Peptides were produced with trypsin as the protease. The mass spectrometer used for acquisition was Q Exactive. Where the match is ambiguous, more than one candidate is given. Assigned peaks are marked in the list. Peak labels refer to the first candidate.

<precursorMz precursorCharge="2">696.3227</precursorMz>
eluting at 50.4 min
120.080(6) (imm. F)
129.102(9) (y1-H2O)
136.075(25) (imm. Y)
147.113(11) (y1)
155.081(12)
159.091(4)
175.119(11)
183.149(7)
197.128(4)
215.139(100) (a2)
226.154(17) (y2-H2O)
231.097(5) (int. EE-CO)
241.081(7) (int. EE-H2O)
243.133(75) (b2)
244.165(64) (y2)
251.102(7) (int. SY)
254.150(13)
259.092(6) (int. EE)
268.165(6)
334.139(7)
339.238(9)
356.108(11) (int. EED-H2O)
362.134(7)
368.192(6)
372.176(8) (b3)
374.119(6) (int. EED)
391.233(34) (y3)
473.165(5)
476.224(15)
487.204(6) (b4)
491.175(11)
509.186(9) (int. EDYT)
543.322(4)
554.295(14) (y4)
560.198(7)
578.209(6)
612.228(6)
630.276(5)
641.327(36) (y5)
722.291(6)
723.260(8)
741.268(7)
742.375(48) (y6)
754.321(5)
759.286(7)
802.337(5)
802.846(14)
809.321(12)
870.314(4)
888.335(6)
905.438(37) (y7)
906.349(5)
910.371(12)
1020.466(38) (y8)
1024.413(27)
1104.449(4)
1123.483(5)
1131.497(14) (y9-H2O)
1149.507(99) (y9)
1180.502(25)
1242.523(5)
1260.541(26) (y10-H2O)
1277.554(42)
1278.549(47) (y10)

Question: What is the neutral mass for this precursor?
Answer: 1390.631 Da, found by subtracting 1.00728 from the m/z and multiplying the difference by 2.

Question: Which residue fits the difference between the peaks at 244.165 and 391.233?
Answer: That is a gap of 147.068, so it matches phenylalanine (F) (residue mass 147.068).

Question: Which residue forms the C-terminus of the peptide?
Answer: K = lysine.

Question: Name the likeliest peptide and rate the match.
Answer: IEEDYTSYFPK
Conf.: secure, 99%

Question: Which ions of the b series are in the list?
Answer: b2, b3 and b4.

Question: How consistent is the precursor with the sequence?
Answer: Theory gives m/z 696.3219; the error is then +1.1 ppm.

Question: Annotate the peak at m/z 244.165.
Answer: m/z 244.165 is assigned as y2, that is, the last 2 residues (PK), charge 1+.

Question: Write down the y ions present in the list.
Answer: y1, y2, y3, y4, y5, y6, y7, y8, y9 and y10.